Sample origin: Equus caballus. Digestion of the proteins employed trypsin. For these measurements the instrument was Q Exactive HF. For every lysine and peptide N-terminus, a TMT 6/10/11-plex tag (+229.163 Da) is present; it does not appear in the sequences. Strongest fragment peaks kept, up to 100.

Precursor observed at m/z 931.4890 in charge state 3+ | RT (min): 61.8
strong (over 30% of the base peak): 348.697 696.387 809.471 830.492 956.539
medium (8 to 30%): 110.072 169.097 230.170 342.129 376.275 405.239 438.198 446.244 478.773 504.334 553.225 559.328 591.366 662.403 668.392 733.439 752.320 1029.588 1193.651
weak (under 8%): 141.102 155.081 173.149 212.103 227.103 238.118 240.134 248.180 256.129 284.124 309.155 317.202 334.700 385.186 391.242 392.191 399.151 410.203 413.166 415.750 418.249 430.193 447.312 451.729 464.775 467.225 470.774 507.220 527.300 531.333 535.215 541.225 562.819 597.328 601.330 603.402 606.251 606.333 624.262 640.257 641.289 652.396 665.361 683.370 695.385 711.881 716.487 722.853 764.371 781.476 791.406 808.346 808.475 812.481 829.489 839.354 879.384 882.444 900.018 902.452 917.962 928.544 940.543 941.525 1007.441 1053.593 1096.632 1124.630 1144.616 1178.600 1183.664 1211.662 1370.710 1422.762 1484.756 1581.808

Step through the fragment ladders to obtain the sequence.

The precursor ion (m/z 931.4890, charge 3+) has a neutral mass of 2791.445 Da.

y series (read from the C-terminus; start 19.018, water plus a proton):
y1 376.275: +357.257 = K(+229.16)
y2 447.312: +71.037 = A
y3 504.334: +57.022 = G
y4 591.366: +87.032 = S
y5 662.403: +71.037 = A
y6 733.439: +71.036 = A
y7 830.492: +97.053 = P
y9 1029.588: +199.096 = a gap, perhaps A + Q
y10 1144.616: +115.028 = D
y12 1370.710: +226.094 = a gap, perhaps E + P
y 1484.756: +114.046 = a mass that would fit N, or G + G
y 1581.808: +97.052 = P
Delta (MH+ - last y): 1210.64 = a gap, left open

b series, reading in from the N-terminus, initial value a proton (1.007):
b1 317.202: +316.195 = S with the terminal +229.16
b2 446.244: +129.042 = E
b3 559.328: +113.084 = L/I
b4 696.387: +137.059 = H
b5 809.471: +113.084 = L/I
b6 956.539: +147.068 = F
b7 1053.593: +97.054 = P
b8 1124.630: +71.037 = A
b9 1211.662: +87.032 = S
b 1422.762: +211.100 = a gap, perhaps N + P

These steps get as far as SELHLFPASP[gap 114.046][gap 226.094]D[gap 199.096]PAASGAK, leaving the gaps open. Any L could be I.

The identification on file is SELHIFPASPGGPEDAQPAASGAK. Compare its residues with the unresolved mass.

114.046: GG, 114.043 by calculation
226.094: PE, 226.095 by calculation
199.096: AQ, 199.096 by calculation
Whole peptide: calculated 2791.455 Da, measured 2791.445.

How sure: confident, 99%
Marked peaks: y(7) = 830.492, b(4) = 696.387, b(5) = 809.471, b(6) = 956.539, b(4)^2 = 348.697, y(4) = 591.366, b(3) = 559.328, y(5) = 662.403, whole tag = 230.170, y(1) = 376.275, y(3) = 504.334, int(PGGPED) = 553.225, b(5)^2 = 405.239, y(6) = 733.439, b(2) = 446.244, a(4) = 668.392, int(PGGPE) = 438.198, b(6)^2 = 478.773, imm H = 110.072, int(PA) = 169.097, b(9)-H2O = 1193.651, int(PED) = 342.129, y(9) = 1029.588, b(9) = 1211.662, y(8)-NH3 = 941.525, a(5) = 781.476, b(8) = 1124.630, a(6) = 928.544, y(2) = 447.312, int(PAS) = 256.129, b(15)^2 = 882.444, int(PA-CO) = 141.102, b(9)-H2O^2 = 597.328, int(PE) = 227.103, int(GPED) = 399.151, int(PEDA) = 413.166, y(15) = 1581.808, y(7)^2 = 415.750, y(15)^2 = 791.406, int(PAS-H2O) = 238.118, a(3) = 531.333, y(10) = 1144.616, int(PGG) = 212.103, int(PEDAQ) = 541.225, a(9) = 1183.664, int(PG) = 155.081, int(PASPG) = 410.203, b(9)^2 = 606.333, y(8)-H2O^2 = 470.774, y(7)-H2O = 812.481, int(PAA) = 240.134, b(7) = 1053.593, y(8)-H2O = 940.543, b(12)^2 = 711.881, b(8)^2 = 562.819, int(GPE) = 284.124, y(14) = 1484.756, y(12) = 1370.710, b(16)^2 = 917.962, b(12) = 1422.762, a(8) = 1096.632, b(11)^2 = 683.370, b(1) = 317.202, int(PGGP) = 309.155, a(2) = 418.249, int(PASPGG) = 467.225, b(7)^2 = 527.300
Apparently also in the isolation window: TREGNDLYHEM(ox)IESGVINLK [z=3] - y(3) = 603.402, y(4) = 716.487, b(6) = 902.452, b(8) = 1178.600